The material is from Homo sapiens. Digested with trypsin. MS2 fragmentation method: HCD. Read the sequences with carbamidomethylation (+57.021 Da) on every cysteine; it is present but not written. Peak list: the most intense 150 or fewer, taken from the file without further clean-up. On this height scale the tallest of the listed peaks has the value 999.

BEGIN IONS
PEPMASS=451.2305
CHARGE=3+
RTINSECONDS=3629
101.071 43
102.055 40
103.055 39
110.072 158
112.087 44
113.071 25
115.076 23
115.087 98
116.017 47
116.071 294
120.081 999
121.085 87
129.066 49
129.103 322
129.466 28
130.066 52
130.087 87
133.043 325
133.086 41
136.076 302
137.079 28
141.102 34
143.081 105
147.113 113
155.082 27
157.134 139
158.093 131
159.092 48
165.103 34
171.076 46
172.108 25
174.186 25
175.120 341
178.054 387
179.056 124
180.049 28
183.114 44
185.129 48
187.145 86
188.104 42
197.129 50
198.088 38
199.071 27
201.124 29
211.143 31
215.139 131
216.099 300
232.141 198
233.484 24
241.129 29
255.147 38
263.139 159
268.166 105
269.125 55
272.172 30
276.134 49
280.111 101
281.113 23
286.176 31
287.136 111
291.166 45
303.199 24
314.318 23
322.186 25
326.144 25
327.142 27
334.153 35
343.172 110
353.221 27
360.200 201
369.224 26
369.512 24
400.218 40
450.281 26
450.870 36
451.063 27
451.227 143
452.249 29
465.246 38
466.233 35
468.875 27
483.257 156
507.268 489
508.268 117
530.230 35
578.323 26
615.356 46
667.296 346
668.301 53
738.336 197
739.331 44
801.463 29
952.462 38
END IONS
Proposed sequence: NTALTLACFQGR (0.99)
Mass error: -1.3 ppm | Measured neutral mass: 1350.670 Da | Order not fixed by the main ion series: N1-T2, T5-L6
Peaks accounted for:
101.07 → immonium Q
112.09 → immonium R-NH3
120.08 → immonium F
121.09 → immonium F+i
133.04 → immonium C(cam)
157.13 → int(AL-CO)
158.09 → y1-NH3
175.12 → y1
185.13 → int(AL)
187.15 → int(LT-CO)
188.10 → a2
197.13 → int(LT-H2O)
198.09 → b2-H2O
199.07 → b2-NH3
215.14 → int(LT)
216.10 → b2
232.14 → y2
268.17 → int(TAL-H2O)
269.13 → b3-H2O
276.13 → int(FQ)
286.18 → int(TAL)
287.14 → b3
334.15 → y5²⁺
343.17 → y3-NH3
360.20 → y3
400.22 → b4
483.26 → b5-H2O
507.27 → y4
508.27 → y4+i
667.30 → y5
668.30 → y5+i
738.34 → y6
952.46 → y8